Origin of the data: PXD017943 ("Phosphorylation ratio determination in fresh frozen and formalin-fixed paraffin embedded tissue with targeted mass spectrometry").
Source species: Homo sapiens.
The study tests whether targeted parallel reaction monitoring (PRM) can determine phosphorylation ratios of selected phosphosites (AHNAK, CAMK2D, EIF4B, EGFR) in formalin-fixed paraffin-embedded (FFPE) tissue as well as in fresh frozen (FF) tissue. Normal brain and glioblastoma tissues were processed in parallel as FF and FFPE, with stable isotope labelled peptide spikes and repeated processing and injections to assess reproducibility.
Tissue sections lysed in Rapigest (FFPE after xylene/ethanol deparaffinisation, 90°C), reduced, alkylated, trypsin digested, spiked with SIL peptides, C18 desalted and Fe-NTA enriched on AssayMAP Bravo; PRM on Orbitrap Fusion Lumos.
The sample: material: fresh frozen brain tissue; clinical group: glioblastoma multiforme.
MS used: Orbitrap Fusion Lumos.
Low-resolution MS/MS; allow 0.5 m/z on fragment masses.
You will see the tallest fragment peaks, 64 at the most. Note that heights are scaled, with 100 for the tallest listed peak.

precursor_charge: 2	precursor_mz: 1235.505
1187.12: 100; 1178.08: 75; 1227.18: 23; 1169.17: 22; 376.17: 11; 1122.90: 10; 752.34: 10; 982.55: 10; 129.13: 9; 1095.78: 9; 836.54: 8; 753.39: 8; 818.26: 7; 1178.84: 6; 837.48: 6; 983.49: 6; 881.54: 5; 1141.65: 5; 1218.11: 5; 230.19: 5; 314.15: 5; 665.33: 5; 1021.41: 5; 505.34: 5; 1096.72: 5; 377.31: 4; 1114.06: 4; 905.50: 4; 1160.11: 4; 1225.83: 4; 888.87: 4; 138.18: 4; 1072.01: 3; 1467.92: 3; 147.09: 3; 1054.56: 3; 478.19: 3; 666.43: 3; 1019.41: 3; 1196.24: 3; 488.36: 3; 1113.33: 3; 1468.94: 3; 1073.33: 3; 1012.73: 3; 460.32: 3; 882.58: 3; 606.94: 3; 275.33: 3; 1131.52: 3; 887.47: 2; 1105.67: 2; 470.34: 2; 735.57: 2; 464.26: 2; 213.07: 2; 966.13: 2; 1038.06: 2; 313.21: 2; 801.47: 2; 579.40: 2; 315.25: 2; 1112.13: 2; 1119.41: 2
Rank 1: ETTC[Carbamidomethyl]SKES[Phospho]NEELTESC[Carbamidomethyl]ETKK
Confidence: moderate, 80%
Other possibilities: ETTC[Carbamidomethyl]S[Phospho]KESNEELTESC[Carbamidomethyl]ETKK (very low, 10%)
Too few site-determining ions to place the modification firmly.
Protein: Kininogen-1 (KNG1, P01042); Position in protein: 325-344; Organism: Homo sapiens; Precursor neutral mass: 2468.995 Da
Fragment matches under the best match:
1187.12: 100 n/a; 1178.08: 75 n/a; 1227.18: 23 n/a; 1169.17: 22 n/a; 376.17: 11 y3; 1122.90: 10 n/a; 752.34: 10 y6; 982.55: 10 y8; 129.13: 9 y1-H2O; 1095.78: 9 y9; 836.54: 8 b7; 753.39: 8 n/a; 818.26: 7 n/a; 1178.84: 6 n/a; 837.48: 6 b7 13C; 983.49: 6 y8 13C; 881.54: 5 y7; 1141.65: 5 n/a; 1218.11: 5 n/a; 230.19: 5 n/a; 314.15: 5 b3-H2O; 665.33: 5 y5; 1021.41: 5 n/a; 505.34: 5 y4; 1096.72: 5 y9 13C; 377.31: 4 n/a; 1114.06: 4 n/a; 905.50: 4 b8-H3PO4; 1160.11: 4 n/a; 1225.83: 4 n/a; 888.87: 4 n/a; 138.18: 4 n/a; 1072.01: 3 n/a; 1467.92: 3 y12; 147.09: 3 y1; 1054.56: 3 n/a; 478.19: 3 n/a; 666.43: 3 n/a; 1019.41: 3 b9-H3PO4; 1196.24: 3 n/a; 488.36: 3 y4-NH3; 1113.33: 3 n/a; 1468.94: 3 y12 13C; 1073.33: 3 n/a; 1012.73: 3 n/a; 460.32: 3 n/a; 882.58: 3 n/a; 606.94: 3 n/a; 275.33: 3 y2; 1131.52: 3 n/a; 887.47: 2 n/a; 1105.67: 2 n/a; 470.34: 2 n/a; 735.57: 2 n/a; 464.26: 2 a4; 213.07: 2 b2-H2O; 966.13: 2 n/a; 1038.06: 2 n/a; 313.21: 2 n/a; 801.47: 2 n/a; 579.40: 2 b5; 315.25: 2 n/a; 1112.13: 2 n/a; 1119.41: 2 n/a